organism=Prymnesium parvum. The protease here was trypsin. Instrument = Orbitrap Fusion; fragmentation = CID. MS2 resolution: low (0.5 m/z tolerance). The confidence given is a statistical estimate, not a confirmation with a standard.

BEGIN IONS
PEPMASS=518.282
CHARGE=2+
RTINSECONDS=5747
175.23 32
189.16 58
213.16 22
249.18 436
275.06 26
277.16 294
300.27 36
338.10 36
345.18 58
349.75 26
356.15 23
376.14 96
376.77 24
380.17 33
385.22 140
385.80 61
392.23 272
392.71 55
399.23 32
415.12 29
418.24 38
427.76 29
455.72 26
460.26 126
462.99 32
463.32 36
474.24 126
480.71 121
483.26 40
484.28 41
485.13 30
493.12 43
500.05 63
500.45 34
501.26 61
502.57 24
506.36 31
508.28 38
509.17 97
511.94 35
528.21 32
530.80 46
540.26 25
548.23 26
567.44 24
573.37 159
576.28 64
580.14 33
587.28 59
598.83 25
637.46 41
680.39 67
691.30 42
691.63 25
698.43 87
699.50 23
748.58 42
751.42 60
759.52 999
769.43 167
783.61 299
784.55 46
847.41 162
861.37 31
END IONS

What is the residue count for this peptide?
The peptide is 8 residues long.

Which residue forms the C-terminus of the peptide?
Arginine, symbol R.

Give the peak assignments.
| m/z | ion |
|---|---|
| 175.23 | y1 +R |
| 345.18 | y3 +GI |
| 460.26 | y4 +D |
| 573.37 | y5 +L |
| 759.52 | y6 +W |
| 277.16 | b2 +YI |
| 463.32 | b3 +W |
| 576.28 | b4 +L |
| 691.30 | b5 +D |
| 861.37 | b7 +GI |
| 249.18 | a2 |
| 509.17 | parent-H2O++ |

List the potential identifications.
1. YIWLDGIR	very high

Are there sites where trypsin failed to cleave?
The peptide contains none.

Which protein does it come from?
SnoaL-like domain-containing protein (AB1Y20_008297, A0AB34ITS8), residues 190 to 197.